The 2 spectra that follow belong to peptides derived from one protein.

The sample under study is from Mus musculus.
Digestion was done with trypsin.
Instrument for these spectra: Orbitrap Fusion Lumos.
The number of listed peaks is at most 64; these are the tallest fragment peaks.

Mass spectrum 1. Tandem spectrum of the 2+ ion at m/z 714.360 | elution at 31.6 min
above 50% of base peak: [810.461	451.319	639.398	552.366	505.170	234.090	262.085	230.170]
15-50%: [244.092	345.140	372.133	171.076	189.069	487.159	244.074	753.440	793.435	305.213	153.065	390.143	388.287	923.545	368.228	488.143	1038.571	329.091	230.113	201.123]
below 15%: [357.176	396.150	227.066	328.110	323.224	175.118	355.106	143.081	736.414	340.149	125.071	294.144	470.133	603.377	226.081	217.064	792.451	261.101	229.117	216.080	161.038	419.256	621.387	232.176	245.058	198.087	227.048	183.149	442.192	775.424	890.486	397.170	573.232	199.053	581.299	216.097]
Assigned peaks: 451.319: y_1, 552.366: y_2, 639.398: y_3, 753.440: y_4, 810.461: y_5, 923.545: y_6, 1038.571: y_7, 262.085: b_2, 390.143: b_3, 505.170: b_4, 621.387: y_3-H2O, 736.414: y_4-NH3, 792.451: y_5-H2O, 793.435: y_5-NH3, 244.074: b_2-H2O, 372.133: b_3-H2O, 487.159: b_4-H2O, 488.143: b_4-NH3, 234.090: a_2, 201.123: internal-DL-CO, 216.097: internal-QD-CO, 229.117: internal-DL, 230.113: internal-TQ, 244.092: internal-QD, 345.140: internal-TQD, 357.176: internal-QDL, 305.213: whole tag
Peptide call: C[+57.0215]TQDLGNSTK[+304.2071]
Confidence: 99%

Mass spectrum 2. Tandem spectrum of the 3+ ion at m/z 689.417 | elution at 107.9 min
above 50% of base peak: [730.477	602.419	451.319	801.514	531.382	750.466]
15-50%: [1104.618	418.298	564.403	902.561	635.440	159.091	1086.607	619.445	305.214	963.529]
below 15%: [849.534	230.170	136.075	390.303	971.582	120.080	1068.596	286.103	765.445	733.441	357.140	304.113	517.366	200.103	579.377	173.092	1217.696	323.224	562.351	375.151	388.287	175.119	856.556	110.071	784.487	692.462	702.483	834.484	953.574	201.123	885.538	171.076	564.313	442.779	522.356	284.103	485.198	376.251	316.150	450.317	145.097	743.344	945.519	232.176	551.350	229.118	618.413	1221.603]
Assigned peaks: 451.319: y_1, 564.403: y_2, 635.440: y_3, 750.466: y_4, 849.534: y_5, 418.298: b_1, 531.382: b_2, 602.419: b_3, 730.477: b_4, 801.514: b_5, 902.561: b_6, 1104.618: b_8, 1217.696: b_9, 618.413: y_3-NH3, 733.441: y_4-NH3, 784.487: b_5-NH3, 885.538: b_6-NH3, 971.582: b_7-H2O, 1086.607: b_8-H2O, 390.303: a_1, 702.483: a_4, 145.097: internal-AT-CO, 173.092: internal-AT, 200.103: internal-AQ, 201.123: internal-DL-CO, 229.118: internal-DL, 286.103: internal-TSD-H2O, 304.113: internal-TSD, 316.150: internal-SDL, 375.151: internal-ATSD, 305.214: whole tag
Peptide call: [+304.2071]-ILAQATSDLVN[+0.9840]AIK[+304.2071]
Confidence: 99%

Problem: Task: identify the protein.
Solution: Talin-1 (Tln1, P26039).